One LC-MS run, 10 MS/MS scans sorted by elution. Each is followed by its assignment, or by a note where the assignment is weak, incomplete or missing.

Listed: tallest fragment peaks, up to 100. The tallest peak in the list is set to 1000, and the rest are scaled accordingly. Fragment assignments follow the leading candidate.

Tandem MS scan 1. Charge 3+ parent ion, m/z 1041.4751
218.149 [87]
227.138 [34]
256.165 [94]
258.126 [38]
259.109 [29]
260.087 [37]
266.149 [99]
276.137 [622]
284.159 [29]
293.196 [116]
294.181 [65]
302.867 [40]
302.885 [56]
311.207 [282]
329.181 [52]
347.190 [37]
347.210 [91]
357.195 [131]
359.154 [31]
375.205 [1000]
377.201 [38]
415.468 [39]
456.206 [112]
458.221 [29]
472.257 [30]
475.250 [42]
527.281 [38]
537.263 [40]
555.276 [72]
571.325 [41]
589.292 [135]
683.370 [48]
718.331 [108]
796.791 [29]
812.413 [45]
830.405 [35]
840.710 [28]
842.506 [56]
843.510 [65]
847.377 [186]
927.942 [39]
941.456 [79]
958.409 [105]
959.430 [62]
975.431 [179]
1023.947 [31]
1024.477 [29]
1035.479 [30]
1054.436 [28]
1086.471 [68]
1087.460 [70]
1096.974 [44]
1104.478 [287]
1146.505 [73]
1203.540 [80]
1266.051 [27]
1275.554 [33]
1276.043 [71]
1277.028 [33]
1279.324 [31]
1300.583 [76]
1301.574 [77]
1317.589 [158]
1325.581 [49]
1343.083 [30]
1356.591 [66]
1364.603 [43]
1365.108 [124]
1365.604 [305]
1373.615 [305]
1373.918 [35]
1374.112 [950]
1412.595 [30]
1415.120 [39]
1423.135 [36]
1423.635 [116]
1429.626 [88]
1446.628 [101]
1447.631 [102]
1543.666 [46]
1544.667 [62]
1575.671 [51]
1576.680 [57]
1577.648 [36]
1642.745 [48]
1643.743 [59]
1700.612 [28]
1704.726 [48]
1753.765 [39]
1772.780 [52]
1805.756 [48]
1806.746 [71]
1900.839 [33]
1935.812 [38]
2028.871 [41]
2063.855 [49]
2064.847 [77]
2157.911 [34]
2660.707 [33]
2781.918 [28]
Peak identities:
* 375.21 = b3
* 1374.11 = y24²⁺ 13C
* 276.14 = b2
* 1365.60 = y24-H2O²⁺ 13C2
* 1373.62 = y24²⁺
* 1104.48 = y9
* 311.21 = b3-CH4SO
* 847.38 = y7
* 975.43 = y8
* 1317.59 = y11
* 589.29 = y5
* 357.20 = b3-H2O
* 1365.11 = y24-H2O²⁺ 13C
* 1423.64 = y25²⁺ 13C
* 456.21 = int(PVSGD)
* 718.33 = y6
* 958.41 = y8-NH3
* 1447.63 = y12 13C
* 1446.63 = y12
* 266.15 = int(PVS-H2O)
* 347.21 = a3
* 218.15 = y2
* 1203.54 = y10
* 2064.85 = y17 13C
* 555.28 = int(PVSGDV)
* 1806.75 = y15 13C
* 1086.47 = y9-H2O
* 959.43 = b17²⁺
* 1576.68 = y13 13C
* 329.18 = y3-H2O
* 1575.67 = y13
* 2063.86 = y17
* 1805.76 = y15
* 1704.73 = y14
* 1364.60 = y24-H2O²⁺
* 475.25 = y4
* 571.33 = b5
* 258.13 = b2-H2O
* 347.19 = y3
* 260.09 = int(SGD)
* 1423.14 = y25²⁺
* 830.41 = b8
* 1275.55 = y22²⁺
* 1900.84 = b17-NH3
* 359.15 = int(VSGD)
* 472.26 = b4
* 259.11 = b2-NH3
* 458.22 = y4-NH3
* 284.16 = int(PVS)
Assignment: M[Oxidation]KVPVSGDVKEETEEENVEQEENQEAK picked at isotope +2 (confidence 95%)
Modifications: oxidation on M1
Intensity explained: 74%
Cleavages seen: 20 of 26
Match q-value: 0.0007
Protein: Nebulette (Nebl, Q0II04)
Taxon: Mus musculus
Residues whose order the peaks leave open: M1-K2, S6-D8, V9-K10, A26-K27

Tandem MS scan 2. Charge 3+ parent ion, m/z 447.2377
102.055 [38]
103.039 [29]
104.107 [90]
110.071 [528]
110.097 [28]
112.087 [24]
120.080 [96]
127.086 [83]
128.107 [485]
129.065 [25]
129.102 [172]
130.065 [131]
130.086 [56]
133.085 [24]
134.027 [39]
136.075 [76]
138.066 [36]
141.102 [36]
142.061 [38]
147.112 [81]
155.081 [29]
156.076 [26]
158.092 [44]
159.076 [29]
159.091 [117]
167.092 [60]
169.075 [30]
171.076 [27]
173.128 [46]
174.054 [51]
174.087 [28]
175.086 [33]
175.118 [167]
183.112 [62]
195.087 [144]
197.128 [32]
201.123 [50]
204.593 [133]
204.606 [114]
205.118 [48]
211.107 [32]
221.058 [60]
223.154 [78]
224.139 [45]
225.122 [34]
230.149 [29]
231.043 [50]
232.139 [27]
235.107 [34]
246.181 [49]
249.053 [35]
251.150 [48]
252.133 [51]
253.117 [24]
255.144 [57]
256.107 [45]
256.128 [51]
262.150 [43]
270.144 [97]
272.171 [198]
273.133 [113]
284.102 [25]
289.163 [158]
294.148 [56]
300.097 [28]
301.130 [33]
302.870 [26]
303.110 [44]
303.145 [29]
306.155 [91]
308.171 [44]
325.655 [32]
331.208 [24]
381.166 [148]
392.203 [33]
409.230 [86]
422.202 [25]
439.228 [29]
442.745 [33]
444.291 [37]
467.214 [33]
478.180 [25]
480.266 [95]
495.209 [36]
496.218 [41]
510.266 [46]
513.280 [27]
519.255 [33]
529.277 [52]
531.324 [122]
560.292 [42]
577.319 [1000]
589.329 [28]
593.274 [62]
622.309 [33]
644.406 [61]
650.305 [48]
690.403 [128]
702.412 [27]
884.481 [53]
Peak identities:
* 577.32 = y5
* 110.07 = imm(H)
* 128.11 = a1
* 272.17 = y2
* 175.12 = y1
* 289.16 = y5²⁺
* 381.17 = int(WGH)
* 195.09 = int(GH)
* 690.40 = y6
* 159.09 = imm(W)
* 273.13 = int(NW-CO)
* 270.14 = b2
* 480.27 = y4
* 306.16 = int(PAH)
* 409.23 = y3
* 223.15 = int(HI-CO)
* 167.09 = int(GH-CO)
* 255.14 = y2-NH3
* 884.48 = y8
* 252.13 = b2-H2O
* 650.31 = b5
* 205.12 = y3²⁺
* 251.15 = int(HI)
* 158.09 = y1-NH3
* 308.17 = int(GHI)
* 560.29 = y5-NH3
* 496.22 = b4-NH3
* 495.21 = int(NWGH)
* 622.31 = a5
* 301.13 = int(NW)
* 442.75 = y8²⁺
* 392.20 = y3-NH3
* 325.66 = b5²⁺
* 112.09 = imm(R-NH3)
* 253.12 = b2-NH3
Assignment: [Acetyl]-LNWGHIPAHPR (confidence 85%)
Modifications: acetylation on the N-terminus
Intensity explained: 58%
Cleavages seen: 8 of 10
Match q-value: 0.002
Protein: Basement membrane-specific heparan sulfate proteoglycan core protein (Hspg2, Q05793)
Taxon: Mus musculus
Residues whose order the peaks leave open: L1-N2, G4-H5

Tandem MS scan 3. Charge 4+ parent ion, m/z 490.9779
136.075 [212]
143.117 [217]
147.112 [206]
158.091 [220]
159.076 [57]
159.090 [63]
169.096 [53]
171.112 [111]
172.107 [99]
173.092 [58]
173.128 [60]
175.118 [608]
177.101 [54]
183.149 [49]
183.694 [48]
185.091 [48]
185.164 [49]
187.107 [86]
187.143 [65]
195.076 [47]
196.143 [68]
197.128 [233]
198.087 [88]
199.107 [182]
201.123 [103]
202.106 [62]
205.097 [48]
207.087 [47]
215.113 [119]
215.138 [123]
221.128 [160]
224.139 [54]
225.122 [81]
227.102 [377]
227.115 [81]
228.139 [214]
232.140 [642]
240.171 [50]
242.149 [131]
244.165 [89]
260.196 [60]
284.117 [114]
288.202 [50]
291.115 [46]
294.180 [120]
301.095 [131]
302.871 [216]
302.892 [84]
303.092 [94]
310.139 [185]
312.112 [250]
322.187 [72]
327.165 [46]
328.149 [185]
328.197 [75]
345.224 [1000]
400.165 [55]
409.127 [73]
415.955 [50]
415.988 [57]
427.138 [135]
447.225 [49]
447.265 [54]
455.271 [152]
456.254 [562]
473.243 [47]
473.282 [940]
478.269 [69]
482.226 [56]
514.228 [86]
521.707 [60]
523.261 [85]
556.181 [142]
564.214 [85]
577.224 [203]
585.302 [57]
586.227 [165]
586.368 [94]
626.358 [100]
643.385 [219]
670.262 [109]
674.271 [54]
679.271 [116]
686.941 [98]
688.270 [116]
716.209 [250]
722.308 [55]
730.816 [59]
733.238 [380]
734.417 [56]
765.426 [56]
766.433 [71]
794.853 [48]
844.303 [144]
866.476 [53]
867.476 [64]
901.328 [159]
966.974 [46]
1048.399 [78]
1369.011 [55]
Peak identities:
* 345.22 = y3
* 473.28 = y4
* 232.14 = y2
* 175.12 = y1
* 456.25 = y4-NH3
* 227.10 = int(PE)
* 312.11 = b2
* 716.21 = b5
* 158.09 = y1-NH3
* 643.39 = y6
* 143.12 = int(GL-CO)
* 577.22 = b9-H2O²⁺
* 328.15 = int(PET)
* 310.14 = int(PET-H2O)
* 199.11 = int(PE-CO)
* 586.23 = b9²⁺
* 455.27 = y4-H2O
* 844.30 = b6
* 556.18 = b4
* 427.14 = b3
* 242.15 = int(LQ)
* 215.11 = y2-NH3
* 679.27 = b11-H2O²⁺
* 688.27 = b11²⁺
* 284.12 = a2
* 171.11 = int(GL)
* 626.36 = y6-NH3
* 586.37 = y5
* 328.20 = y3-NH3
* 409.13 = b3-H2O
* 177.10 = int(FG-CO)
* 205.10 = int(FG)
Assignment: HC[Propionamide]DEC[Carbamidomethyl]KPETFGLQLGR (confidence 75%)

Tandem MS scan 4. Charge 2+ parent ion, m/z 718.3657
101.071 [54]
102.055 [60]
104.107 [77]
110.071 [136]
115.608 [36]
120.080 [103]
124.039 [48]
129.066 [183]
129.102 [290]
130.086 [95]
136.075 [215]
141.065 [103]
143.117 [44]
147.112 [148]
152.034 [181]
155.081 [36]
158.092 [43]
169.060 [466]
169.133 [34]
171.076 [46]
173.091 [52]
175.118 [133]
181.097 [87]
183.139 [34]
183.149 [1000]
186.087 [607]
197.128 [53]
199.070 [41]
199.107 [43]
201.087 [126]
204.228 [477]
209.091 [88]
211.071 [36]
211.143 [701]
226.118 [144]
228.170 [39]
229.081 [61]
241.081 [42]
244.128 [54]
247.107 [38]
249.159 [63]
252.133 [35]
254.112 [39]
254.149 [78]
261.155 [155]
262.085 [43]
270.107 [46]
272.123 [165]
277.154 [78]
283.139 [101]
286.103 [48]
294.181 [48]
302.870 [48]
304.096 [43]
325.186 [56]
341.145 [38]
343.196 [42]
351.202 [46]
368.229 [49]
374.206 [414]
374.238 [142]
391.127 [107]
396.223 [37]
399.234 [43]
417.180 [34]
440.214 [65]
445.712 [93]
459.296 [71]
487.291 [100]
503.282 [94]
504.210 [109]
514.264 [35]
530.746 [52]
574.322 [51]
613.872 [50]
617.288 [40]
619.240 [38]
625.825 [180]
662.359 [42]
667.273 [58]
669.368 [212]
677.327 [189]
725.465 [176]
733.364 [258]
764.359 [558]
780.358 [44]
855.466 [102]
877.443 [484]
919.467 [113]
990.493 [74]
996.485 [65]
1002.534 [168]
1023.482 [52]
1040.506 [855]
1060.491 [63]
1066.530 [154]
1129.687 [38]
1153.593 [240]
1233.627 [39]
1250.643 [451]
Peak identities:
* 1040.51 = y8
* 186.09 = b2
* 764.36 = y6
* 877.44 = y7
* 169.06 = b2-NH3
* 1250.64 = y10
* 374.21 = int(PLY)
* 129.10 = y1-H2O
* 1153.59 = y9
* 136.08 = imm(Y)
* 677.33 = y5
* 625.83 = y10²⁺
* 261.16 = y2
* 147.11 = y1
* 374.24 = y3
* 504.21 = int(LSC[Propionamide]E)
* 391.13 = int(SC[Propionamide]E)
* 283.14 = b3
* 487.29 = int(PLYL)
* 130.09 = y1-NH3
* 503.28 = y4
* 102.06 = imm(E)
* 244.13 = y2-NH3
* 101.07 = imm(Q)
* 1023.48 = y8-NH3
* 574.32 = int(PLYLS)
* 368.23 = a4
* 158.09 = a2
* 1233.63 = y10-NH3
* 396.22 = b4
* 417.18 = int(C[Propionamide]EL)
Assignment: GQPLYLSC[Propionamide]ELNK (confidence 75%)

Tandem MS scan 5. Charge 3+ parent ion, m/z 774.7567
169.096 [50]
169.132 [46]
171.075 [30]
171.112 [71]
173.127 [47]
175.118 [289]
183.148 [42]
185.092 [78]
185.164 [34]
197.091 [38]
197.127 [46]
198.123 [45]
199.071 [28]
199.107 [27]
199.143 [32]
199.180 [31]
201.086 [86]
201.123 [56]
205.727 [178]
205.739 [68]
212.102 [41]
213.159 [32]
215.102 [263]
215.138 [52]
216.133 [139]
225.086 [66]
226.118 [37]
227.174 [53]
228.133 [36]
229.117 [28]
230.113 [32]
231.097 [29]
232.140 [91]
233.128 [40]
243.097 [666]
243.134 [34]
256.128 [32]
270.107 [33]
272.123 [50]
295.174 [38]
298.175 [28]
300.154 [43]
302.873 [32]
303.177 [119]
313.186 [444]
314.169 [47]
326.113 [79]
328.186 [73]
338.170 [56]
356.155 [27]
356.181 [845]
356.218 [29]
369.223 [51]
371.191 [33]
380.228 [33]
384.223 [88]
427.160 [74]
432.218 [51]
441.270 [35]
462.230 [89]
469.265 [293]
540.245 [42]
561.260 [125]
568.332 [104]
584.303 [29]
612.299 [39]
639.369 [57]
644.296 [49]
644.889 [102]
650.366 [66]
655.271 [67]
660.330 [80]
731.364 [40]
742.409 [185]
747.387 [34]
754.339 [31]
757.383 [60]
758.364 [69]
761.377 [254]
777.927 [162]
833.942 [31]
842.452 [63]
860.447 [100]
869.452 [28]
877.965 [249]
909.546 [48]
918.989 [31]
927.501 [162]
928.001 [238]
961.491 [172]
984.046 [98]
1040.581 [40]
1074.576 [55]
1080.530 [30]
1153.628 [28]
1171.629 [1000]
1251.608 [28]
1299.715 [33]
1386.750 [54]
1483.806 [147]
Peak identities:
* 1171.63 = y10
* 356.18 = b3
* 243.10 = b2
* 313.19 = int(PSK)
* 469.27 = b4
* 175.12 = y1
* 215.10 = a2
* 761.38 = y6
* 877.97 = y16²⁺
* 928.00 = y17²⁺ 13C
* 742.41 = y13²⁺
* 961.49 = y8
* 927.50 = y17²⁺
* 777.93 = y14²⁺
* 1483.81 = y13
* 216.13 = int(SK)
* 561.26 = y4
* 303.18 = y2
* 568.33 = b5
* 860.45 = y7
* 984.05 = y18²⁺
* 384.22 = int(APSK)
* 201.09 = int(AE)
* 660.33 = y5
* 185.09 = int(PS)
* 328.19 = a3
* 171.11 = int(VA)
* 225.09 = b2-H2O
* 650.37 = y11²⁺
* 842.45 = y15²⁺
* 639.37 = b6
* 338.17 = b3-H2O
* 201.12 = int(TV)
* 1074.58 = y9
* 1386.75 = y12
* 227.17 = int(LL)
* 215.14 = int(IT)
* 432.22 = y3
* 272.12 = int(AEA)
* 169.10 = int(AP)
* 173.13 = int(TV-CO)
* 197.13 = int(IT-H2O)
* 198.12 = int(SK-H2O)
* 300.15 = int(VAE)
* 1040.58 = y19²⁺
* 295.17 = int(PSK-H2O)
* 441.27 = a4
* 185.16 = int(LV-CO)
* 243.13 = int(EL)
* 371.19 = int(VAEA)
* 1299.72 = y11
* 256.13 = int(APS)
* 213.16 = int(LV)
* 918.99 = y17-NH3²⁺
* 199.18 = int(LL-CO)
* 833.94 = y15-NH3²⁺
* 356.22 = int(ELL)
* 229.12 = int(VE)
* 1153.63 = y10-H2O
* 869.45 = y16-NH3²⁺
Assignment: [Acetyl]-AELLVAEAPSKPITVTVEEQR (confidence 85%)
Modifications: acetylation on the N-terminus
Intensity explained: 80%
Cleavages seen: 19 of 20
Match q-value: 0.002
Protein: Basement membrane-specific heparan sulfate proteoglycan core protein (Hspg2, E9PZ16)
Taxon: Mus musculus
Residues whose order the peaks leave open: A1-E2

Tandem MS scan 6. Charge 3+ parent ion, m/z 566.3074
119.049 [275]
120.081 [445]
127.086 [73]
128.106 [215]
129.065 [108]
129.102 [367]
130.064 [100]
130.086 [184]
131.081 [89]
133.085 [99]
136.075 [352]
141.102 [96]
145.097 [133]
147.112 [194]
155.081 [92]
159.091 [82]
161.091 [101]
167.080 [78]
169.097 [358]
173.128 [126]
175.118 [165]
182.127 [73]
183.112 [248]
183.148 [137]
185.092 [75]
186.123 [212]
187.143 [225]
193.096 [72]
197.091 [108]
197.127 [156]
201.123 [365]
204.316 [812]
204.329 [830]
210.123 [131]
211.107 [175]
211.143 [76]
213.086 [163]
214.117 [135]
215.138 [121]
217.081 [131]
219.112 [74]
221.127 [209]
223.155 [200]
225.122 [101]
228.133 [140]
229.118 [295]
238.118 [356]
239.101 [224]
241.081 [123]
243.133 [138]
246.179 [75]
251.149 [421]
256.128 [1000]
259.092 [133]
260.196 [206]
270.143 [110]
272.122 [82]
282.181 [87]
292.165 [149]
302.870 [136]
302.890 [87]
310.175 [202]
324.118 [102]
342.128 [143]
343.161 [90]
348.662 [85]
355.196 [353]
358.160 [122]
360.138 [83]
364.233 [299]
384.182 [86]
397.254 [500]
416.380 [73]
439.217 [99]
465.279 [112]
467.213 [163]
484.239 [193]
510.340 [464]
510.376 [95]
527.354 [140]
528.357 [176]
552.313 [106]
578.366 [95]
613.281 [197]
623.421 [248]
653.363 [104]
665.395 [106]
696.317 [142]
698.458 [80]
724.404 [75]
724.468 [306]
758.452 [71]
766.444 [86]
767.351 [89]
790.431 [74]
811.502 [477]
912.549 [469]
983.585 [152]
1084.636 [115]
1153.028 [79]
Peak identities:
* 256.13 = b2
* 397.25 = y3
* 811.50 = y7
* 912.55 = y8
* 510.34 = y4
* 129.10 = y1-H2O
* 238.12 = b2-H2O
* 355.20 = b3
* 724.47 = y6
* 364.23 = int(ILH)
* 623.42 = y5
* 239.10 = b2-NH3
* 260.20 = y2
* 613.28 = b5
* 147.11 = y1
* 484.24 = b4
* 130.09 = y1-NH3
* 467.21 = b4-NH3
* 983.59 = y9
* 342.13 = int(EET-H2O)
* 696.32 = b6-H2O
* 228.13 = a2
* 358.16 = int(VEE)
* 1084.64 = y10
* 465.28 = int(TILH)
* 343.16 = int(NVE)
* 767.35 = b7-H2O
* 360.14 = int(EET)
Assignment: [Acetyl]-VNVEETATSTILHIK (confidence 85%)
Modifications: acetylation on the N-terminus
Intensity explained: 39%
Cleavages seen: 13 of 14
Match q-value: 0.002
Protein: Titin (Ttn, A2ASS6)
Taxon: Mus musculus
Residues whose order the peaks leave open: V1-N2

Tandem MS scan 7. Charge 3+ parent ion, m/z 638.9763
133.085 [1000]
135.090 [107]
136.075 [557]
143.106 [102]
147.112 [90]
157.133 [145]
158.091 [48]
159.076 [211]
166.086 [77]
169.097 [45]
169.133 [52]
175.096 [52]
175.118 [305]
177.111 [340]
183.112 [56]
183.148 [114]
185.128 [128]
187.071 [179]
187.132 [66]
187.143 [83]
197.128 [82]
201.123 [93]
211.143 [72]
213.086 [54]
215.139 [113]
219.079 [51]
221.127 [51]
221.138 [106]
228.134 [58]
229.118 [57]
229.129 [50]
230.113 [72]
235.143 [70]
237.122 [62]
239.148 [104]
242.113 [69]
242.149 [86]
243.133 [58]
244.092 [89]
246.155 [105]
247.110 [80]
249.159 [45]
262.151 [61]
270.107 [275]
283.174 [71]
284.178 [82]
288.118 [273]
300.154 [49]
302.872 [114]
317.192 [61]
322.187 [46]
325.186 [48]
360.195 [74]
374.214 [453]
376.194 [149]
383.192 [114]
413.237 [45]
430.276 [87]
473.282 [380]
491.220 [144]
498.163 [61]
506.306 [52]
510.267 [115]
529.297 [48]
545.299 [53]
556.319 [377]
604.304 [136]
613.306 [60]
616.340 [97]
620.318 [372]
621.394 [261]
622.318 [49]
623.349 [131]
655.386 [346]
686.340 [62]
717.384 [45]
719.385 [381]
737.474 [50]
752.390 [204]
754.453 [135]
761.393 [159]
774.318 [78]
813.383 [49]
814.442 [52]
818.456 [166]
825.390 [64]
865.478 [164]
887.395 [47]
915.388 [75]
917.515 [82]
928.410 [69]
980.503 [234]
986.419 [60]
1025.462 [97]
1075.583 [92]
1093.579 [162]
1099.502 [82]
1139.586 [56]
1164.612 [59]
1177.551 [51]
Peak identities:
* 136.08 = imm(Y)
* 374.21 = y4
* 719.39 = y7
* 473.28 = y5
* 556.32 = y6-CH4SO
* 620.32 = y6
* 655.39 = y7-CH4SO
* 175.12 = y1
* 270.11 = b3-H2O
* 288.12 = b3
* 159.08 = a2
* 187.07 = b2
* 818.46 = y8
* 754.45 = y8-CH4SO
* 383.19 = b4-H2O
* 246.16 = y2
* 1075.58 = y11-CH4SO
* 917.52 = y9-CH4SO
* 915.39 = b9-H2O
* 360.20 = y7²⁺
* 317.19 = y3
* 228.13 = int(VGA)
* 1139.59 = y11
* 229.13 = y2-NH3
* 158.09 = y1-NH3
Assignment: DATLQDMGTYVVM[Oxidation]VGAAR picked at isotope +1 (confidence 99%)
Modifications: oxidation on M13
Intensity explained: 41%
Cleavages seen: 11 of 17
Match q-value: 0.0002
Protein: Titin (Ttn, A2ASS6)
Taxon: Mus musculus
Residues whose order the peaks leave open: D1-A2, L4-M7, G8-Y10

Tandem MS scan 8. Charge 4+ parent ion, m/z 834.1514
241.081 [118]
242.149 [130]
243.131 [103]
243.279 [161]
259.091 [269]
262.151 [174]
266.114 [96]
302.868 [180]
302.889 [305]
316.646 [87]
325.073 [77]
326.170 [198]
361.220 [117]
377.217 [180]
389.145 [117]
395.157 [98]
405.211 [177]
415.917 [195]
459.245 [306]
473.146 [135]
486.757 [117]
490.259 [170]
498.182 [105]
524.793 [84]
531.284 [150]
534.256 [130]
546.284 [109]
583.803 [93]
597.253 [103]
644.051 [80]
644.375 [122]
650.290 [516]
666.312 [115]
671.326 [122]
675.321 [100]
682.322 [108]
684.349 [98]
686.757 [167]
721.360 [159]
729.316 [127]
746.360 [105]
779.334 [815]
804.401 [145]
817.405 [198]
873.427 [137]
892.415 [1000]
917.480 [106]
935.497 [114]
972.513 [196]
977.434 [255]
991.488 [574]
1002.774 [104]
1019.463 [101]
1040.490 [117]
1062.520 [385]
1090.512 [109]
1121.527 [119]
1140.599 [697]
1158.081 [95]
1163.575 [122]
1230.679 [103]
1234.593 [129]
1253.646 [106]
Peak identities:
* 892.42 = y7
* 779.33 = y6
* 991.49 = y8
* 650.29 = y5
* 1062.52 = y9
* 326.17 = int(PVE)
* 377.22 = int(FTK)
* 405.21 = b4-H2O
* 262.15 = y2
* 490.26 = y4
* 534.26 = b5-H2O
* 1234.59 = y11
* 1163.58 = y10
* 389.15 = int(C[Carbamidomethyl]EV)
* 361.22 = y3
* 1040.49 = b18-H2O²⁺
* 682.32 = y12²⁺
* 316.65 = y5-H2O²⁺
Assignment: EPPVEFTKPLEDQTVEEEATAVLEC[Carbamidomethyl]EVSR picked at isotope +2 (confidence 85%)
Modifications: carbamidomethylation on C25
Intensity explained: 43%
Cleavages seen: 11 of 28
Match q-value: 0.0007
Protein: Titin (Ttn, A2ASS6)
Taxon: Mus musculus
Residues whose order the peaks leave open: E1-E17, S28-R29

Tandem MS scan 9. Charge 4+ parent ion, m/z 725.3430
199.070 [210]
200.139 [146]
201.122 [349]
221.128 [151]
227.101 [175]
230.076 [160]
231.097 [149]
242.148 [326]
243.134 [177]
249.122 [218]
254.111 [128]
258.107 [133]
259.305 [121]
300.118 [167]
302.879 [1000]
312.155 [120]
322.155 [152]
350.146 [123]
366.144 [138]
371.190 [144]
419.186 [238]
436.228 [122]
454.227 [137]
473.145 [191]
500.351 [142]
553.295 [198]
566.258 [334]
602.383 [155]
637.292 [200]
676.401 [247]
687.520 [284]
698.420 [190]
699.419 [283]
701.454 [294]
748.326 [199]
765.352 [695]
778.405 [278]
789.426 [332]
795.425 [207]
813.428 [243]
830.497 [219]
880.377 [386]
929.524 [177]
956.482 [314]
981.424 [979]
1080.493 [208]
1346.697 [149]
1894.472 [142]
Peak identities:
* 981.42 = y8
* 765.35 = y6
* 880.38 = y7
* 566.26 = y4
* 242.15 = b2
* 813.43 = b7
* 419.19 = y3
* 1080.49 = y9
* 795.43 = b7-H2O
* 637.29 = y5
* 748.33 = y6-NH3
* 371.19 = b3
Assignment: LQELESLIANLGTGDDM[Oxidation]VTDQAFEDR picked at isotope +2 (confidence 85%)
Modifications: oxidation on M17
Intensity explained: 35%
Cleavages seen: 10 of 25
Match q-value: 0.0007
Protein: Laminin subunit gamma-1 (Lamc1, P02468)
Taxon: Mus musculus
Residues whose order the peaks leave open: L1-Q2, L4-L7, I8-M17, E24-R26

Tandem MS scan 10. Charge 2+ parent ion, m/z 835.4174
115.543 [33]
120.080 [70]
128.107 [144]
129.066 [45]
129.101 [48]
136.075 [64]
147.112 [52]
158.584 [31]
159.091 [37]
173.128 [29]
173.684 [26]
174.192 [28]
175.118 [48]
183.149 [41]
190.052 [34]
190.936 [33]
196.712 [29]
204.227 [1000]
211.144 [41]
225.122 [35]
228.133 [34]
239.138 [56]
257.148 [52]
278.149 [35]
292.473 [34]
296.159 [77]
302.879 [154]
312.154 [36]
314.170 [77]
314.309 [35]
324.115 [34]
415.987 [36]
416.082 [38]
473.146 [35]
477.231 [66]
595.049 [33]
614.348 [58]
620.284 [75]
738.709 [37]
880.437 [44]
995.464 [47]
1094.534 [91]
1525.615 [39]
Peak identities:
* 128.11 = a1
* 1094.53 = y9
* 314.17 = b3
* 296.16 = b3-H2O
* 620.28 = y5
* 120.08 = imm(F)
* 477.23 = b4
* 136.08 = imm(Y)
* 239.14 = b2-H2O
* 147.11 = y1
* 257.15 = b2
* 129.10 = y1-H2O
* 995.46 = y8
* 880.44 = y7
Assignment: [Acetyl]-ITGYVVDFLTEENK (confidence 85%)
Modifications: acetylation on the N-terminus
Intensity explained: 31%
Cleavages seen: 8 of 13
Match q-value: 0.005
Protein: Titin (Ttn, A2ASS6)
Taxon: Mus musculus
Residues whose order the peaks leave open: I1-T2, F8-L9, T10-N13

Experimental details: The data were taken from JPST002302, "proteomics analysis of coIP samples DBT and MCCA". This one is from Mus musculus. Experimental condition: genotype: wild type; treatment: anti-MCCA antibody pull-down. The proteins underwent trypsin digestion. Mass spectrometer Q Exactive, fragmentation HCD.